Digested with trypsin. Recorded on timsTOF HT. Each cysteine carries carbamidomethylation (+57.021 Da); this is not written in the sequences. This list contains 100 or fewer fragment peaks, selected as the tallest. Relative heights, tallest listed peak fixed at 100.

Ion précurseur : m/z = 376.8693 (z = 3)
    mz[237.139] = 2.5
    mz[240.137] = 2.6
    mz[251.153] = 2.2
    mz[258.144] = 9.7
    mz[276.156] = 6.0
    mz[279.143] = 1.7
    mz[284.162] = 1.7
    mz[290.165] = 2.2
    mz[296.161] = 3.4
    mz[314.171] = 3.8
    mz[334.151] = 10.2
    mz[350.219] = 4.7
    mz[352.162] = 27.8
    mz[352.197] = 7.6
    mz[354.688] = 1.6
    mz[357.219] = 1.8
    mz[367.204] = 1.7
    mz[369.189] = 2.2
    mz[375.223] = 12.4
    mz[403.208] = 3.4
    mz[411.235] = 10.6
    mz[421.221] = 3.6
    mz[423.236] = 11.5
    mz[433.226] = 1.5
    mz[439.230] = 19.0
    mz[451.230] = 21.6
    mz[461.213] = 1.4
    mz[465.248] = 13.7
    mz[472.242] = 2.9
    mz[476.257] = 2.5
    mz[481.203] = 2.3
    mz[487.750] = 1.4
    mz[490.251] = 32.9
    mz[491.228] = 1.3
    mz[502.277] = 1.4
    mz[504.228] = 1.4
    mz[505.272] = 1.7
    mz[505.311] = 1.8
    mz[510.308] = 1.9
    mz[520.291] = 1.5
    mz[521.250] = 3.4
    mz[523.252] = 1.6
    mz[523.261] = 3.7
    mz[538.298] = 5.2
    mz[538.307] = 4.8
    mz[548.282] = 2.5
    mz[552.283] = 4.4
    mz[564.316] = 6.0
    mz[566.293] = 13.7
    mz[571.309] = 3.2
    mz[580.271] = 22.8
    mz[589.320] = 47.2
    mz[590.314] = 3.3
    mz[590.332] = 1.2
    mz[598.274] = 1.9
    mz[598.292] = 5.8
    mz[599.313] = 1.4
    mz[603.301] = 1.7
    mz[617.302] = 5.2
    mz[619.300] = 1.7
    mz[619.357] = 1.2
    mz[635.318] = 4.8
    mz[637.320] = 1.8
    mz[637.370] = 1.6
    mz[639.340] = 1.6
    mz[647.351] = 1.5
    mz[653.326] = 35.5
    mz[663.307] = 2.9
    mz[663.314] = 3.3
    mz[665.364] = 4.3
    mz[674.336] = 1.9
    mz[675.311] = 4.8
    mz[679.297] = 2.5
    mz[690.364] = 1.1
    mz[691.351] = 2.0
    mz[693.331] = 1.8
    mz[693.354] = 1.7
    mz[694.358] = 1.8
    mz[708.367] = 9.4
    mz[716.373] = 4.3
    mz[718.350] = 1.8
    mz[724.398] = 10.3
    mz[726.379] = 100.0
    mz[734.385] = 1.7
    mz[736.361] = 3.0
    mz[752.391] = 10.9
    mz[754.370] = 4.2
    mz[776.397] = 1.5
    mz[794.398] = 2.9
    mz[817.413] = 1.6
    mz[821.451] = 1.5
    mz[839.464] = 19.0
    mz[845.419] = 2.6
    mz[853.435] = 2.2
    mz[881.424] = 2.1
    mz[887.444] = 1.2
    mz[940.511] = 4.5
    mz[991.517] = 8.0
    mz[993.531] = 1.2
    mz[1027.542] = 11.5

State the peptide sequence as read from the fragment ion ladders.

A neutral mass of 1127.586 Da follows from the precursor at m/z 376.8693 with charge 3+.

y ions, from the C-terminus, starting at water plus a proton (19.018):
y2 276.156: +257.138 = a gap (could be E + K, or R + T, in either order)
y3 375.223: +99.067 = V
y4 490.251: +115.028 = D
y5 589.320: +99.069 = V
y6 726.379: +137.059 = H
y7 839.464: +113.085 = L/I
y8 940.511: +101.047 = T
y9 1027.542: +87.031 = S
Gap between the last y ion and the whole peptide (MH+): 101.05 = T

In the b series, reading runs from the N-terminus and begins at a proton (1.007):
b 639.340: +638.333 = a gap, not read here
b 754.370: +115.030 = D
b 853.435: +99.065 = V
Between the last b ion and the whole peptide (MH+ - H2O): 257.15 = a gap (could be E + K, or R + T, in either order)

Partial sequence: TSTLHVDV[gap 257.138]. L = Leu or Ile.

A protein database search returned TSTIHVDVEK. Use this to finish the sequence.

Gap 257.138 -> EK (257.138)
The peptide's calculated mass is 1127.582 Da.

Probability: 0.99
Peak assignments: internal IH = 251.153; y2-18 = 258.144; y2 = 276.156; internal VDV = 314.171; internal IHV = 350.219; internal HVD = 352.162; internal TIH = 352.197; y6-18^2+ = 354.688; y3 = 375.223; y7-18^2+ = 411.235; internal STIH = 439.230; internal HVDV = 451.230; internal IHVD = 465.248; y4-18 = 472.242; y4 = 490.251; y9-18^2+ = 505.272; y5-18 = 571.309; y5 = 589.320; b6 = 639.340; y6-18 = 708.367; y6 = 726.379; b7-18 = 736.361; b7 = 754.370; y7-18 = 821.451; y7 = 839.464; b8 = 853.435; y8 = 940.511; y9 = 1027.542